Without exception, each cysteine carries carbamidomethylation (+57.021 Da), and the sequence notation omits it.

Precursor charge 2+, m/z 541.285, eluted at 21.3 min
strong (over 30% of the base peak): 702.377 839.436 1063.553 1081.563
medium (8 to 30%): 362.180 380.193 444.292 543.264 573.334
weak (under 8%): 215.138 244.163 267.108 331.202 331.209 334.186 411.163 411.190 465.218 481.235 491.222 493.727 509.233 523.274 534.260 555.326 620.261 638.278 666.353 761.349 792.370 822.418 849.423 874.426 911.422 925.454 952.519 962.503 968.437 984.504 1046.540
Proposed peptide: EIHEELGVR (prob. 99%)
Modifications: none
Monoisotopic mass: 1080.5564 Da
Share of listed intensity explained: 67%
Bonds covered: 6 of 8
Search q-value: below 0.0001
Protein match: Phosphohydrolase, MutT/nudix family (CCNA_01623, A0A0H3C727)
Residues: 57-65
Precursor neutral mass: 1080.555 Da
Residues the ladder does not order: G7-R9
Fragment matches: 215.138 a2; 267.108 internal-HE; 331.209 y3; 362.180 b3-H2O; 380.193 b3; 444.292 y4; 491.222 b4-H2O; 509.233 b4; 555.326 y5-H2O; 573.334 y5; 620.261 b5-H2O; 638.278 b5; 702.377 y6; 839.436 y7; 952.519 y8; 1081.563 precursor

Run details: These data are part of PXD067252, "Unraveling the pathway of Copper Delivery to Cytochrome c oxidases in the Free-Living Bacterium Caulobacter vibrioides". The sample is from Caulobacter vibrioides NA1000. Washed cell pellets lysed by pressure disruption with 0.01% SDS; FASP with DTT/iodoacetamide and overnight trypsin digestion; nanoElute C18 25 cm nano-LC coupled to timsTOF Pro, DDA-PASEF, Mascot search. Sample details: strain: NA1000; material: whole cells. Digestion was done with trypsin. Run on timsTOF Pro.